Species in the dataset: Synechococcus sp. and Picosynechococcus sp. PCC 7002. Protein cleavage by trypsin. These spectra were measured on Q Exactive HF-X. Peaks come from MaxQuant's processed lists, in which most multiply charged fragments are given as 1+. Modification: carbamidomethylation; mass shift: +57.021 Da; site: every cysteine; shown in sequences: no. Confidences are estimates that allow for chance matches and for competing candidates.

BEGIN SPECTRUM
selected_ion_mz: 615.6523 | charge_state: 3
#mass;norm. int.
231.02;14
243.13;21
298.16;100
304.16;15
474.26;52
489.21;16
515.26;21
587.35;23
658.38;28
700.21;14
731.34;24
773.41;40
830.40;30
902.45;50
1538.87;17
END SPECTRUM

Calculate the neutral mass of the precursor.
The neutral mass is 1843.935 Da, from (m/z − 1.00728) × 3.

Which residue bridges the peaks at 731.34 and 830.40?
Gap 99.06: valine (V), residue mass 99.07.

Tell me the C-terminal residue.
Arginine [R].

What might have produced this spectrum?
  M(+15.99)NQVLEVLEDALAVER (near certain, 99%)

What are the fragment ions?
304.16: y2 | 474.26: y4 | 587.35: y5 | 658.38: y6 | 773.41: y7 | 902.45: y8 | 489.21: b4 | 731.34: b6 | 830.40: b7 | 243.13: internal-LE

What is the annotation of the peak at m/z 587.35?
The peak at m/z 587.35 comes from y5, that is, the last 5 residues (LAVER), charge 1+.

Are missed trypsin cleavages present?
None present.